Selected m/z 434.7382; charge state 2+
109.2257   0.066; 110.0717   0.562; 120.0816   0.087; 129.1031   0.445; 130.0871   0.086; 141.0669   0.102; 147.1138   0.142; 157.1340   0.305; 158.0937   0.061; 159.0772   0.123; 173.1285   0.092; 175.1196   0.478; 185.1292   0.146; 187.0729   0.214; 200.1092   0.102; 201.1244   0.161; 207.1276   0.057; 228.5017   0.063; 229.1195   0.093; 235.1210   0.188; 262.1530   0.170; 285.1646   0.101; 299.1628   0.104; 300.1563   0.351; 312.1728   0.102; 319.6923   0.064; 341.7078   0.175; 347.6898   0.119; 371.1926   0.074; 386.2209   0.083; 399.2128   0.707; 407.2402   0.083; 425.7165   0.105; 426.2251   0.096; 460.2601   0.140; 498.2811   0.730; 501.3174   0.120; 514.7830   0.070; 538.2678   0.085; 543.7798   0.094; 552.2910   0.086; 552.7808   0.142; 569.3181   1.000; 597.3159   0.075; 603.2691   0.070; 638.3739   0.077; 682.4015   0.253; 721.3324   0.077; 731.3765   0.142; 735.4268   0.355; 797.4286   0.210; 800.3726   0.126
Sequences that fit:
- ADLAVHSR [0.99]
Modified residues: none
Calculated mass: 867.4563 Da
Matched intensity: 62%
Protein match: Probable nicotinate-nucleotide adenylyltransferase (nadD, A0A4P6HKE0)
Position in protein: 128-135
Measured neutral mass: 867.462 Da
What each peak is:
m/z 110.0717: immonium H
m/z 157.1340: int. LA-CO
m/z 158.0937: y1-NH3
m/z 159.0772: a2
m/z 175.1196: y1
m/z 185.1292: int. LA
m/z 187.0729: b2
m/z 201.1244: int. DL-CO
m/z 229.1195: int. DL
m/z 262.1530: y2
m/z 285.1646: y5(2+)
m/z 300.1563: b3
m/z 341.7078: y6(2+)
m/z 371.1926: b4
m/z 399.2128: y3
m/z 426.2251: parent-NH3(2+)
m/z 498.2811: y4
m/z 552.2910: y5-NH3
m/z 569.3181: y5
m/z 682.4015: y6
m/z 797.4286: y7

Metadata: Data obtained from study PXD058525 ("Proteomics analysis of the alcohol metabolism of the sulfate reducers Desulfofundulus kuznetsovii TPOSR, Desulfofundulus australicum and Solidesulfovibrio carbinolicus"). The sample: material: cells; genotype: wild type; treatment: electron donor: methanol; dose: 20 mM; medium: sulfate basal medium with cobalt and vitamin B12; time: mid-exponential phase. Cleavage enzyme: trypsin. For these measurements the instrument was Orbitrap Exploris 480 and fragmentation was done by HCD.